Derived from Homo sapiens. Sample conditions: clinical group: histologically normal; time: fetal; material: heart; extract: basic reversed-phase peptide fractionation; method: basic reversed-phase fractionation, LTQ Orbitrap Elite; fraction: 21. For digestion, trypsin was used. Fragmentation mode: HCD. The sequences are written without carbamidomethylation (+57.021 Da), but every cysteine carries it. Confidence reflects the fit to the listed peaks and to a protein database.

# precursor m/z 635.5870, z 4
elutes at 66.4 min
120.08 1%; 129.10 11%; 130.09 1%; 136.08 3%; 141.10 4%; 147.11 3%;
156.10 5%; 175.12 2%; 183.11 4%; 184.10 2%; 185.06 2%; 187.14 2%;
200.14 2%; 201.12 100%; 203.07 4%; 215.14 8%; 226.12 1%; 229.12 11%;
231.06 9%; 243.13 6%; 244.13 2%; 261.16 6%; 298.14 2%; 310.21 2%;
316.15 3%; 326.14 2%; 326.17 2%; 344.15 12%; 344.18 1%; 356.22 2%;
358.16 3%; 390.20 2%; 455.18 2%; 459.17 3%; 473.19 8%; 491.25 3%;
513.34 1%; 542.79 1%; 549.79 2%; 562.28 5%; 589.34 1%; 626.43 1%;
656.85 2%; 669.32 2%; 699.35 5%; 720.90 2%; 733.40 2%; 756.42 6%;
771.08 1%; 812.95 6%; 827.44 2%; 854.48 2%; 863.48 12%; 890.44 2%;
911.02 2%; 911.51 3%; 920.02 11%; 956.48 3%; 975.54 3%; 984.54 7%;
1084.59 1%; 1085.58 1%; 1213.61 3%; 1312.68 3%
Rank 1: DIDDLELTLAKVEKEKHATENK [99%]
Formula: C109H183N29O40 | Mass error: +0.5 ppm | Share of listed intensity explained: 87% | Backbone bonds with an ion: 20 of 21 | Precursor neutral mass: 2538.319 Da | Order not shown by the fragments: D1-I2
Annotated peaks:
mz,ion
129.10,y1-H2O+
130.09,y1-NH3+
147.11,y1+
187.14,LT-CO internal
200.14,AK internal
201.12,a2+
203.07,DD-CO internal
215.14,LT internal
229.12,b2+
231.06,DD internal
243.13,LE internal
244.13,y2-NH3+
261.16,y2+
316.15,a3+
326.14,b3-H2O+
326.17,ELT-H2O internal
344.15,b3+
344.18,ELT internal
356.22,LEL internal
358.16,DLE internal
390.20,y3+
459.17,b4+
473.19,DDLE internal
491.25,y4+
542.79,y9++
562.28,y5+
656.85,y11++
699.35,y6+
720.90,y12++
756.42,y13++
771.08,y20+++
812.95,y14++
827.44,y7+
854.48,y15-H2O++
863.48,y15++
911.02,y16-H2O++
911.51,y16-NH3++
920.02,y16++
956.48,y8+
975.54,y17-H2O++
984.54,y17++
1084.59,y9+
1213.61,y10+
1312.68,y11+